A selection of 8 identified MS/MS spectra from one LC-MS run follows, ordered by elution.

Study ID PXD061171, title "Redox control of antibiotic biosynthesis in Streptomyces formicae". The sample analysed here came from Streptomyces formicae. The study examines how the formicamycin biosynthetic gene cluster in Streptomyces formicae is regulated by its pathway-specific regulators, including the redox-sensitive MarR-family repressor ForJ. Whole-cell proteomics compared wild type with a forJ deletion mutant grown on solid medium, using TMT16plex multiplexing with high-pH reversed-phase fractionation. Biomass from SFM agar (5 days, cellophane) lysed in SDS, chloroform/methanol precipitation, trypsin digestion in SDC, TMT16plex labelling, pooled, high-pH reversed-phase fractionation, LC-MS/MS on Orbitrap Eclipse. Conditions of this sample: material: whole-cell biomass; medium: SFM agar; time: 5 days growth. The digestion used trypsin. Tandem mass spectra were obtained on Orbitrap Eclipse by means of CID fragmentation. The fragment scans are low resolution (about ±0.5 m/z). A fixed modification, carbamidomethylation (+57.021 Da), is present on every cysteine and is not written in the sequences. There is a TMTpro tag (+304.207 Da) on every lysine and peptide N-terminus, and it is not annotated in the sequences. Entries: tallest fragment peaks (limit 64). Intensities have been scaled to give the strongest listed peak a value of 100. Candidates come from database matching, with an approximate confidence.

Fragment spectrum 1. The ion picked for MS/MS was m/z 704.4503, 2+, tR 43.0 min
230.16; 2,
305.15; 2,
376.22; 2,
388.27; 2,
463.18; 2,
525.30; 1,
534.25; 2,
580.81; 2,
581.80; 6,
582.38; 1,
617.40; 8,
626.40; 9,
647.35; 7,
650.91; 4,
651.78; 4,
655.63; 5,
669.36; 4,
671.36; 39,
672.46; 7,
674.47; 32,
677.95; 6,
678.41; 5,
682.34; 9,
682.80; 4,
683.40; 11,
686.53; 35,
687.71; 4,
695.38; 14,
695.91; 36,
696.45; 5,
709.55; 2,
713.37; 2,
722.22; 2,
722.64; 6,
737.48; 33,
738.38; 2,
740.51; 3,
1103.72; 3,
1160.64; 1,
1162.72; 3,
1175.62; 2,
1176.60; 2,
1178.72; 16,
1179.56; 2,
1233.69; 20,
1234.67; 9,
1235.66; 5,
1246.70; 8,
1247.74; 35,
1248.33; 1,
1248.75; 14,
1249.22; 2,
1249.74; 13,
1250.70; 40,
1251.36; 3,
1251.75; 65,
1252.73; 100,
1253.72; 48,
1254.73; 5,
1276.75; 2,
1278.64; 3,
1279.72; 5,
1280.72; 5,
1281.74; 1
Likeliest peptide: KPNTLAR
Estimated confidence: 0.95
Precursor mass error: +0.4 ppm | Measured neutral mass: 1406.886 Da
Peaks accounted for:
230.16; 2 (?),
305.15; 2 (?),
376.22; 2 (?),
388.27; 2 (?),
463.18; 2 (?),
525.30; 1 (?),
534.25; 2 (?),
580.81; 2 (?),
581.80; 6 (?),
582.38; 1 (?),
617.40; 8 (b6^2+),
626.40; 9 (?),
647.35; 7 (?),
650.91; 4 (?),
651.78; 4 (?),
655.63; 5 (?),
669.36; 4 (?),
671.36; 39 (y6),
672.46; 7 (y6 isotope),
674.47; 32 (?),
677.95; 6 (?),
678.41; 5 (?),
682.34; 9 (?),
682.80; 4 (?),
683.40; 11 (?),
686.53; 35 (?),
687.71; 4 (?),
695.38; 14 (precursor-H2O^2+),
695.91; 36 (?),
696.45; 5 (?),
709.55; 2 (a1),
713.37; 2 (?),
722.22; 2 (?),
722.64; 6 (?),
737.48; 33 (b1),
738.38; 2 (b1 isotope),
740.51; 3 (?),
1103.72; 3 (?),
1160.64; 1 (?),
1162.72; 3 (b5),
1175.62; 2 (?),
1176.60; 2 (?),
1178.72; 16 (?),
1179.56; 2 (?),
1233.69; 20 (b6),
1234.67; 9 (b6 isotope),
1235.66; 5 (?),
1246.70; 8 (?),
1247.74; 35 (?),
1248.33; 1 (?),
1248.75; 14 (?),
1249.22; 2 (?),
1249.74; 13 (?),
1250.70; 40 (?),
1251.36; 3 (?),
1251.75; 65 (?),
1252.73; 100 (?),
1253.72; 48 (?),
1254.73; 5 (?),
1276.75; 2 (?),
1278.64; 3 (?),
1279.72; 5 (?),
1280.72; 5 (?),
1281.74; 1 (?)

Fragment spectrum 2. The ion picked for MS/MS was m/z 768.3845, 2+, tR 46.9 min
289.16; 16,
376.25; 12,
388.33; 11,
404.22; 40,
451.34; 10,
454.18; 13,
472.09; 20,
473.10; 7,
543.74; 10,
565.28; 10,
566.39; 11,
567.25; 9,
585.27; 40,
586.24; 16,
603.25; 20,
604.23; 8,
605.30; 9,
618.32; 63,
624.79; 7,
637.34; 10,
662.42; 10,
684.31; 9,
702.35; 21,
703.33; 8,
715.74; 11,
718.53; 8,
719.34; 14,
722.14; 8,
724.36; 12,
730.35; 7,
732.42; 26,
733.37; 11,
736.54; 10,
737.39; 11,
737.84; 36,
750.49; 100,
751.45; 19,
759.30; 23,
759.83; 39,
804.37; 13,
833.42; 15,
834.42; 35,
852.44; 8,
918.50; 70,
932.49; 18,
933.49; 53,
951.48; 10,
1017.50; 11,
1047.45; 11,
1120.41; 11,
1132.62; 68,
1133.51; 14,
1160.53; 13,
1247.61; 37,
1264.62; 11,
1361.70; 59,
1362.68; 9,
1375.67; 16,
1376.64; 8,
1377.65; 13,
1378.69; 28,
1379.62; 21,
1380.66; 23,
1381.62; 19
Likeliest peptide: VAEAEQQADDR
Estimated confidence: 0.95
Precursor mass error: -0.2 ppm | Measured neutral mass: 1534.754 Da
Peaks accounted for:
289.16; 16 (?),
376.25; 12 (a1),
388.33; 11 (?),
404.22; 40 (b1),
451.34; 10 (?),
454.18; 13 (?),
472.09; 20 (?),
473.10; 7 (?),
543.74; 10 (?),
565.28; 10 (?),
566.39; 11 (?),
567.25; 9 (?),
585.27; 40 (?),
586.24; 16 (?),
603.25; 20 (?),
604.23; 8 (?),
605.30; 9 (?),
618.32; 63 (?),
624.79; 7 (?),
637.34; 10 (?),
662.42; 10 (?),
684.31; 9 (?),
702.35; 21 (?),
703.33; 8 (?),
715.74; 11 (?),
718.53; 8 (?),
719.34; 14 (?),
722.14; 8 (?),
724.36; 12 (?),
730.35; 7 (?),
732.42; 26 (y6),
733.37; 11 (y6 isotope),
736.54; 10 (?),
737.39; 11 (?),
737.84; 36 (?),
750.49; 100 (?),
751.45; 19 (?),
759.30; 23 (?),
759.83; 39 (precursor-H2O^2+),
804.37; 13 (b5),
833.42; 15 (?),
834.42; 35 (?),
852.44; 8 (?),
918.50; 70 (?),
932.49; 18 (y8 or b6),
933.49; 53 (?),
951.48; 10 (?),
1017.50; 11 (?),
1047.45; 11 (?),
1120.41; 11 (?),
1132.62; 68 (y10),
1133.51; 14 (y10 isotope),
1160.53; 13 (?),
1247.61; 37 (?),
1264.62; 11 (?),
1361.70; 59 (b10),
1362.68; 9 (b10 isotope),
1375.67; 16 (?),
1376.64; 8 (?),
1377.65; 13 (?),
1378.69; 28 (?),
1379.62; 21 (?),
1380.66; 23 (?),
1381.62; 19 (?)

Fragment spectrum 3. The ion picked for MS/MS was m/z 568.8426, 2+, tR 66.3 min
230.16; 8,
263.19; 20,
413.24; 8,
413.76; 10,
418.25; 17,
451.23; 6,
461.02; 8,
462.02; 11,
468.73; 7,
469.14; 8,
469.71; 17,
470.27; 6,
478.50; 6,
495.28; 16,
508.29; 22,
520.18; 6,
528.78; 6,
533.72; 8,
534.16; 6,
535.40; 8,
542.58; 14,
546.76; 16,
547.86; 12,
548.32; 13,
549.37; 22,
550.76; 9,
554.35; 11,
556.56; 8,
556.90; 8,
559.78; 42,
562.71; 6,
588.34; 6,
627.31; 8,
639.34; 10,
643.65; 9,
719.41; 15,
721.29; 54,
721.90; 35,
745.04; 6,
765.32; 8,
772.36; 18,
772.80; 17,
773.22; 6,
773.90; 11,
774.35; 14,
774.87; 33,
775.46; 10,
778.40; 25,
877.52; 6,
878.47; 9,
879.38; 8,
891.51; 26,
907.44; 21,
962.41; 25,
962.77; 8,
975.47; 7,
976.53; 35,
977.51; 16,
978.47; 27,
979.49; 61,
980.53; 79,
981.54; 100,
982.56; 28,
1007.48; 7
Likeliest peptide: LMTQLAR
Estimated confidence: 0.90
Precursor mass error: -0.1 ppm | Measured neutral mass: 1135.671 Da
Peaks accounted for:
230.16; 8 (?),
263.19; 20 (?),
413.24; 8 (?),
413.76; 10 (?),
418.25; 17 (b1),
451.23; 6 (?),
461.02; 8 (?),
462.02; 11 (?),
468.73; 7 (?),
469.14; 8 (?),
469.71; 17 (?),
470.27; 6 (?),
478.50; 6 (?),
495.28; 16 (?),
508.29; 22 (?),
520.18; 6 (?),
528.78; 6 (?),
533.72; 8 (?),
534.16; 6 (?),
535.40; 8 (?),
542.58; 14 (?),
546.76; 16 (?),
547.86; 12 (?),
548.32; 13 (?),
549.37; 22 (b2),
550.76; 9 (?),
554.35; 11 (?),
556.56; 8 (?),
556.90; 8 (?),
559.78; 42 (precursor-H2O^2+),
562.71; 6 (?),
588.34; 6 (y5),
627.31; 8 (?),
639.34; 10 (?),
643.65; 9 (?),
719.41; 15 (y6),
721.29; 54 (?),
721.90; 35 (?),
745.04; 6 (?),
765.32; 8 (?),
772.36; 18 (?),
772.80; 17 (?),
773.22; 6 (?),
773.90; 11 (?),
774.35; 14 (?),
774.87; 33 (?),
775.46; 10 (?),
778.40; 25 (b4),
877.52; 6 (?),
878.47; 9 (?),
879.38; 8 (?),
891.51; 26 (b5),
907.44; 21 (?),
962.41; 25 (b6),
962.77; 8 (?),
975.47; 7 (?),
976.53; 35 (?),
977.51; 16 (?),
978.47; 27 (?),
979.49; 61 (?),
980.53; 79 (?),
981.54; 100 (?),
982.56; 28 (?),
1007.48; 7 (?)

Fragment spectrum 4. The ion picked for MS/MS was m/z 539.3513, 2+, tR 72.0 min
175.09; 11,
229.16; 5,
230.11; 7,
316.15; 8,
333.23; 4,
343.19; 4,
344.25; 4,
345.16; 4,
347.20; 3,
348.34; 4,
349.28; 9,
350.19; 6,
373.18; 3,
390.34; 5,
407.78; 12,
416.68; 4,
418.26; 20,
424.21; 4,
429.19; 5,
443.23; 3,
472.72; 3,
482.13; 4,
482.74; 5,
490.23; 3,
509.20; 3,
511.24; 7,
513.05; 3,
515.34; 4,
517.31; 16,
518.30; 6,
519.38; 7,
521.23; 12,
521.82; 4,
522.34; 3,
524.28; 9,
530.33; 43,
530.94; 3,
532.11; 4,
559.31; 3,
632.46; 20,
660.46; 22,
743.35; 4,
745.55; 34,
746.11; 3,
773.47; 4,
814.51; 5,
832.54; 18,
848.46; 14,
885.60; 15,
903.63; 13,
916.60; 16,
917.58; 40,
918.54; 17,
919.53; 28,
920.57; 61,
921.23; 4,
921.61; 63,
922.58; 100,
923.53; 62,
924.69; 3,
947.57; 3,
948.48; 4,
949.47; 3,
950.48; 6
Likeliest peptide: LTLLSAR
Estimated confidence: 0.99
Precursor mass error: +0.2 ppm | Measured neutral mass: 1076.688 Da
Peaks accounted for:
175.09; 11 (y1),
229.16; 5 (y2-NH3),
230.11; 7 (?),
316.15; 8 (y3-NH3),
333.23; 4 (y3),
343.19; 4 (?),
344.25; 4 (?),
345.16; 4 (?),
347.20; 3 (?),
348.34; 4 (?),
349.28; 9 (?),
350.19; 6 (?),
373.18; 3 (?),
390.34; 5 (a1),
407.78; 12 (?),
416.68; 4 (?),
418.26; 20 (b1),
424.21; 4 (?),
429.19; 5 (y4-NH3),
443.23; 3 (?),
472.72; 3 (?),
482.13; 4 (?),
482.74; 5 (?),
490.23; 3 (?),
509.20; 3 (?),
511.24; 7 (?),
513.05; 3 (?),
515.34; 4 (?),
517.31; 16 (?),
518.30; 6 (?),
519.38; 7 (b2),
521.23; 12 (?),
521.82; 4 (?),
522.34; 3 (?),
524.28; 9 (?),
530.33; 43 (precursor-H2O^2+),
530.94; 3 (?),
532.11; 4 (?),
559.31; 3 (y5),
632.46; 20 (b3),
660.46; 22 (y6),
743.35; 4 (?),
745.55; 34 (b4),
746.11; 3 (?),
773.47; 4 (?),
814.51; 5 (b5-H2O),
832.54; 18 (b5),
848.46; 14 (?),
885.60; 15 (b6-H2O),
903.63; 13 (b6),
916.60; 16 (?),
917.58; 40 (?),
918.54; 17 (?),
919.53; 28 (?),
920.57; 61 (?),
921.23; 4 (?),
921.61; 63 (?),
922.58; 100 (?),
923.53; 62 (?),
924.69; 3 (?),
947.57; 3 (?),
948.48; 4 (?),
949.47; 3 (?),
950.48; 6 (?)

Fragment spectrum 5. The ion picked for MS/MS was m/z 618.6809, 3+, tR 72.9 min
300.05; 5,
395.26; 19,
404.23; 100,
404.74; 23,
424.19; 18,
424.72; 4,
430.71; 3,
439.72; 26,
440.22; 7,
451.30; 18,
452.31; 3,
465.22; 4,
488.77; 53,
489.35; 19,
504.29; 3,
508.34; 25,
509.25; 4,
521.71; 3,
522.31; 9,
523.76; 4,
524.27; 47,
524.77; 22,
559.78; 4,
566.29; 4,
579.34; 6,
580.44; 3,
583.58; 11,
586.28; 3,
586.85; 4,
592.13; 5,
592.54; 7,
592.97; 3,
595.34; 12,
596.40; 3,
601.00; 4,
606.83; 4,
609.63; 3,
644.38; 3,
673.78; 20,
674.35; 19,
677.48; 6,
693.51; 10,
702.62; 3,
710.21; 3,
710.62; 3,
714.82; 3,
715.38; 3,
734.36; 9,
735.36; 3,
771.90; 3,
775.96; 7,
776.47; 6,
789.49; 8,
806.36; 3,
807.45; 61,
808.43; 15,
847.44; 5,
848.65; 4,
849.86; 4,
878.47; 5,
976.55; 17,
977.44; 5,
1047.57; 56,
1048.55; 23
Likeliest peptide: MLQGLEAPDSGK
Estimated confidence: 0.99
Precursor mass error: -0.3 ppm | Measured neutral mass: 1853.021 Da
Peaks accounted for:
300.05; 5 (?),
395.26; 19 (?),
404.23; 100 (y5^2+),
404.74; 23 (?),
424.19; 18 (b5^2+),
424.72; 4 (?),
430.71; 3 (?),
439.72; 26 (y6^2+),
440.22; 7 (?),
451.30; 18 (y1),
452.31; 3 (y1 isotope),
465.22; 4 (?),
488.77; 53 (b6^2+),
489.35; 19 (?),
504.29; 3 (y7^2+),
508.34; 25 (y2),
509.25; 4 (y2 isotope),
521.71; 3 (?),
522.31; 9 (?),
523.76; 4 (?),
524.27; 47 (b7^2+),
524.77; 22 (?),
559.78; 4 (?),
566.29; 4 (?),
579.34; 6 (?),
580.44; 3 (?),
583.58; 11 (?),
586.28; 3 (?),
586.85; 4 (?),
592.13; 5 (?),
592.54; 7 (?),
592.97; 3 (?),
595.34; 12 (y3),
596.40; 3 (y3 isotope),
601.00; 4 (?),
606.83; 4 (?),
609.63; 3 (?),
644.38; 3 (?),
673.78; 20 (b10^2+),
674.35; 19 (?),
677.48; 6 (b3),
693.51; 10 (b11-H2O^2+),
702.62; 3 (?),
710.21; 3 (?),
710.62; 3 (?),
714.82; 3 (?),
715.38; 3 (?),
734.36; 9 (b4),
735.36; 3 (b4 isotope),
771.90; 3 (?),
775.96; 7 (?),
776.47; 6 (?),
789.49; 8 (y5-H2O),
806.36; 3 (?),
807.45; 61 (y5),
808.43; 15 (y5 isotope),
847.44; 5 (b5),
848.65; 4 (?),
849.86; 4 (?),
878.47; 5 (y6),
976.55; 17 (b6),
977.44; 5 (b6 isotope),
1047.57; 56 (b7),
1048.55; 23 (b7 isotope)

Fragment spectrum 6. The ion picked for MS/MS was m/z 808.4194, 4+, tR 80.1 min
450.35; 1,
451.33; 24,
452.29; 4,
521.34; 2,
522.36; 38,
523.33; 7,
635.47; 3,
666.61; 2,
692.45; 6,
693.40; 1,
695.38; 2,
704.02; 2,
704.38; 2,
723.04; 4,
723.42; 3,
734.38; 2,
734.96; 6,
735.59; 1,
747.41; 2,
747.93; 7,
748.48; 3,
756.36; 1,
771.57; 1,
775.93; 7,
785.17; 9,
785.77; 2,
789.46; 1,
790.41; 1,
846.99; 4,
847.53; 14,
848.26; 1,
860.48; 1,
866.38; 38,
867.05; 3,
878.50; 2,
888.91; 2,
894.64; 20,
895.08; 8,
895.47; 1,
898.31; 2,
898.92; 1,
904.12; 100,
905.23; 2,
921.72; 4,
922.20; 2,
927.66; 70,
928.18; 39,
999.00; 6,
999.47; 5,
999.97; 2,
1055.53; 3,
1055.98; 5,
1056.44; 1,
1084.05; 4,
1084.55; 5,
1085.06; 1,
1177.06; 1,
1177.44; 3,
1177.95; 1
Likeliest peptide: AESDHDVIENSHASTVLGWADGLAK
Estimated confidence: 0.90
Precursor mass error: -0.5 ppm | Measured neutral mass: 3229.648 Da
Peaks accounted for:
450.35; 1 (?),
451.33; 24 (y1),
452.29; 4 (y1 isotope),
521.34; 2 (?),
522.36; 38 (y2),
523.33; 7 (y2 isotope),
635.47; 3 (y3),
666.61; 2 (?),
692.45; 6 (y4),
693.40; 1 (y4 isotope),
695.38; 2 (?),
704.02; 2 (?),
704.38; 2 (?),
723.04; 4 (?),
723.42; 3 (?),
734.38; 2 (?),
734.96; 6 (?),
735.59; 1 (?),
747.41; 2 (?),
747.93; 7 (?),
748.48; 3 (?),
756.36; 1 (?),
771.57; 1 (?),
775.93; 7 (?),
785.17; 9 (b19^3+),
785.77; 2 (?),
789.46; 1 (?),
790.41; 1 (?),
846.99; 4 (?),
847.53; 14 (?),
848.26; 1 (?),
860.48; 1 (?),
866.38; 38 (b22^3+),
867.05; 3 (?),
878.50; 2 (?),
888.91; 2 (?),
894.64; 20 (?),
895.08; 8 (?),
895.47; 1 (?),
898.31; 2 (?),
898.92; 1 (?),
904.12; 100 (b23^3+),
905.23; 2 (?),
921.72; 4 (?),
922.20; 2 (?),
927.66; 70 (b24^3+),
928.18; 39 (?),
999.00; 6 (b16^2+),
999.47; 5 (?),
999.97; 2 (?),
1055.53; 3 (b17^2+),
1055.98; 5 (?),
1056.44; 1 (?),
1084.05; 4 (b18^2+),
1084.55; 5 (?),
1085.06; 1 (?),
1177.06; 1 (?),
1177.44; 3 (?),
1177.95; 1 (?)

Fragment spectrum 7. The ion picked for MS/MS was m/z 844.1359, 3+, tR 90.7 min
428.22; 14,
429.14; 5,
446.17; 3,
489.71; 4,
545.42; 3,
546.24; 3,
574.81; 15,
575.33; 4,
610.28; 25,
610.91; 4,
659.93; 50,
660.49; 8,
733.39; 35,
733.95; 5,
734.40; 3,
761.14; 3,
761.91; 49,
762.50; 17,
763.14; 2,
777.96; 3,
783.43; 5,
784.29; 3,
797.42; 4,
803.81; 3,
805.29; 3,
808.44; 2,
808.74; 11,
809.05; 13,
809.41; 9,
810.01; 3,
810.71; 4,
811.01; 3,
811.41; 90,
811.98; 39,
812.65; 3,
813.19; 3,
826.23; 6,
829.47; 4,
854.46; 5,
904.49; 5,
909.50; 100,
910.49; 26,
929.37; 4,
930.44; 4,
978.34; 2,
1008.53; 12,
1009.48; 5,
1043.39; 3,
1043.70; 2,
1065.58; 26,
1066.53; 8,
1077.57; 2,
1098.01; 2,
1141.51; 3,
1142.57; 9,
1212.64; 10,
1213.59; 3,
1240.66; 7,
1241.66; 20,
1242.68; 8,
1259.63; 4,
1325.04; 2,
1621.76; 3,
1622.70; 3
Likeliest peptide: ANATSSAAVAAVFGVPPQVALER
Estimated confidence: 0.90
Precursor mass error: -0.7 ppm | Measured neutral mass: 2529.386 Da
Peaks accounted for:
428.22; 14 (?),
429.14; 5 (?),
446.17; 3 (?),
489.71; 4 (?),
545.42; 3 (?),
546.24; 3 (?),
574.81; 15 (b10^2+),
575.33; 4 (?),
610.28; 25 (b11^2+),
610.91; 4 (?),
659.93; 50 (b12^2+),
660.49; 8 (?),
733.39; 35 (b13^2+),
733.95; 5 (?),
734.40; 3 (?),
761.14; 3 (?),
761.91; 49 (b14^2+),
762.50; 17 (?),
763.14; 2 (?),
777.96; 3 (?),
783.43; 5 (?),
784.29; 3 (?),
797.42; 4 (?),
803.81; 3 (?),
805.29; 3 (?),
808.44; 2 (a6),
808.74; 11 (?),
809.05; 13 (?),
809.41; 9 (?),
810.01; 3 (?),
810.71; 4 (?),
811.01; 3 (?),
811.41; 90 (b15^2+),
811.98; 39 (?),
812.65; 3 (?),
813.19; 3 (?),
826.23; 6 (?),
829.47; 4 (?),
854.46; 5 (?),
904.49; 5 (?),
909.50; 100 (y8),
910.49; 26 (y8 isotope),
929.37; 4 (?),
930.44; 4 (?),
978.34; 2 (?),
1008.53; 12 (y9),
1009.48; 5 (y9 isotope),
1043.39; 3 (?),
1043.70; 2 (?),
1065.58; 26 (y10),
1066.53; 8 (y10 isotope),
1077.57; 2 (b9),
1098.01; 2 (?),
1141.51; 3 (?),
1142.57; 9 (?),
1212.64; 10 (y11),
1213.59; 3 (y11 isotope),
1240.66; 7 (?),
1241.66; 20 (?),
1242.68; 8 (?),
1259.63; 4 (?),
1325.04; 2 (?),
1621.76; 3 (b15),
1622.70; 3 (b15 isotope)

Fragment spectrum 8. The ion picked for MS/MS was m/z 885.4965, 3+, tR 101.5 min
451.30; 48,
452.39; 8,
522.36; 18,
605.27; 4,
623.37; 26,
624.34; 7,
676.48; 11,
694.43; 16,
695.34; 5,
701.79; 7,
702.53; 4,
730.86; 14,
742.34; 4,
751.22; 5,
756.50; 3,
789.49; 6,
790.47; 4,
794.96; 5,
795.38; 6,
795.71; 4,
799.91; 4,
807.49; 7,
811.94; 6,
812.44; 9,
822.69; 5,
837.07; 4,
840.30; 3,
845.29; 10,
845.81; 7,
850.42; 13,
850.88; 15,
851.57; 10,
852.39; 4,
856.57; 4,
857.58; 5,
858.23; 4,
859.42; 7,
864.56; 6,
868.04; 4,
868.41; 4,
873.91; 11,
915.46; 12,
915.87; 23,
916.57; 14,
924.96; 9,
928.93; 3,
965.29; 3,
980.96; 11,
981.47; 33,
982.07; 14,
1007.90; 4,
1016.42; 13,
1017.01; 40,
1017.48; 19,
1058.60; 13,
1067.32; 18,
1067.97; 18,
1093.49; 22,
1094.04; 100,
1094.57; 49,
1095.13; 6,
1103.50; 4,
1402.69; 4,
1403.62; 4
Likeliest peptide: M(ox)GLEVPVENIWTSALATAK
Estimated confidence: 0.99
Precursor mass error: +1.1 ppm | Measured neutral mass: 2653.468 Da
Peaks accounted for:
451.30; 48 (y1),
452.39; 8 (?),
522.36; 18 (y2),
605.27; 4 (?),
623.37; 26 (y3),
624.34; 7 (y3 isotope),
676.48; 11 (y4-H2O),
694.43; 16 (y4),
695.34; 5 (y4 isotope),
701.79; 7 (b10^2+),
702.53; 4 (?),
730.86; 14 (?),
742.34; 4 (?),
751.22; 5 (?),
756.50; 3 (?),
789.49; 6 (y5-H2O),
790.47; 4 (?),
794.96; 5 (b11^2+),
795.38; 6 (?),
795.71; 4 (?),
799.91; 4 (?),
807.49; 7 (y5),
811.94; 6 (?),
812.44; 9 (?),
822.69; 5 (?),
837.07; 4 (?),
840.30; 3 (?),
845.29; 10 (?),
845.81; 7 (?),
850.42; 13 (b5),
850.88; 15 (?),
851.57; 10 (?),
852.39; 4 (?),
856.57; 4 (?),
857.58; 5 (?),
858.23; 4 (?),
859.42; 7 (?),
864.56; 6 (?),
868.04; 4 (?),
868.41; 4 (?),
873.91; 11 (?),
915.46; 12 (b14-H2O^2+),
915.87; 23 (?),
916.57; 14 (?),
924.96; 9 (b14^2+),
928.93; 3 (?),
965.29; 3 (?),
980.96; 11 (?),
981.47; 33 (b15^2+),
982.07; 14 (?),
1007.90; 4 (?),
1016.42; 13 (b16^2+),
1017.01; 40 (?),
1017.48; 19 (y16^2+),
1058.60; 13 (?),
1067.32; 18 (b17^2+),
1067.97; 18 (?),
1093.49; 22 (?),
1094.04; 100 (?),
1094.57; 49 (?),
1095.13; 6 (?),
1103.50; 4 (?),
1402.69; 4 (b10),
1403.62; 4 (b10 isotope)